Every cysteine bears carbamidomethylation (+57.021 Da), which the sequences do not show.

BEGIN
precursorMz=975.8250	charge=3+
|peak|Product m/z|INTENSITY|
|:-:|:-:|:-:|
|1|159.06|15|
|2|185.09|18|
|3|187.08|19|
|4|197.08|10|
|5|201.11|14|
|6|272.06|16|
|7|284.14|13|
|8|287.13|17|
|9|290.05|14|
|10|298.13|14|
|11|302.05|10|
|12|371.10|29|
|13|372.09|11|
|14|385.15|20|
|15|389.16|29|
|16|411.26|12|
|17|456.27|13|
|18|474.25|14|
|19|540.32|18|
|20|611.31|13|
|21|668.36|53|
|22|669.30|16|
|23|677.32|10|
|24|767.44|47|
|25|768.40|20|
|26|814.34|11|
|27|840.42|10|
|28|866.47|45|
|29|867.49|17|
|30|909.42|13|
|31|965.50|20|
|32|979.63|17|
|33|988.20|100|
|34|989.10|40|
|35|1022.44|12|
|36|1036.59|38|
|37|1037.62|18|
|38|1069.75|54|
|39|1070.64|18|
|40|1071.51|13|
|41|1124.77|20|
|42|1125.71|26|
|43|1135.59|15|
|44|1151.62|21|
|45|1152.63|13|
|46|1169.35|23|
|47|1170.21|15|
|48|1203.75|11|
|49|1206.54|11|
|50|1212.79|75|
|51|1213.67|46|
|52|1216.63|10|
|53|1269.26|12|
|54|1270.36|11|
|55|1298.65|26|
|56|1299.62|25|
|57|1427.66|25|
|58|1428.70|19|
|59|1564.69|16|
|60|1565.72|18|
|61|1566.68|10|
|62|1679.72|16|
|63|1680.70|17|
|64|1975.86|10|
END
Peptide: VSDSISAQYPVVDHEFDAVVVGAGGAGLR[+10.0083]
Certainty: 99%
Also possible: none
Error: -0.4 ppm | Protein: Succinate dehydrogenase [ubiquinone] flavoprotein subunit, mitochondrial (SDHA, P31040) | Taxon: Homo sapiens | Measured neutral mass: 2924.453 Da | Order not shown by the fragments: V1-S2, A7-Q8, P10-V12, G24-G27
Fragment matches:
- y1, 185.09
- y2, 298.13
- y6, 540.32
- y7, 611.31
- y8, 668.36
- y9, 767.44
- y10, 866.47
- y11, 965.50
- y12, 1036.59
- y13, 1151.62
- y14, 1298.65
- y15, 1427.66
- y16, 1564.69
- y17, 1679.72
- y17++, 840.42
- y20++, 988.20
- y21++, 1069.75
- y23++, 1169.35
- y24++, 1212.79
- y25++, 1269.26
- b2, 187.08
- b3, 302.05
- b4, 389.16
- b15++, 814.34
- y22-H2O++, 1124.77
- y24-H2O++, 1203.75
- b3-H2O, 284.14
- b4-H2O, 371.10
- a2, 159.06
- a5, 474.25
- y8 M+1, 669.30
- y9 M+1, 768.40
- y10 M+1, 867.49
- y12 M+1, 1037.62
- y13 M+1, 1152.63
- y14 M+1, 1299.62
- y15 M+1, 1428.70
- y16 M+1, 1565.72
- y17 M+1, 1680.70

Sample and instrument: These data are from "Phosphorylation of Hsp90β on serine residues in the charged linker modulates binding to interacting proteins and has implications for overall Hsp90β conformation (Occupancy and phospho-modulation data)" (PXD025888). organism=Homo sapiens. The peptides were measured on Orbitrap Fusion. Low-resolution MS/MS; allow 0.5 m/z on fragment masses.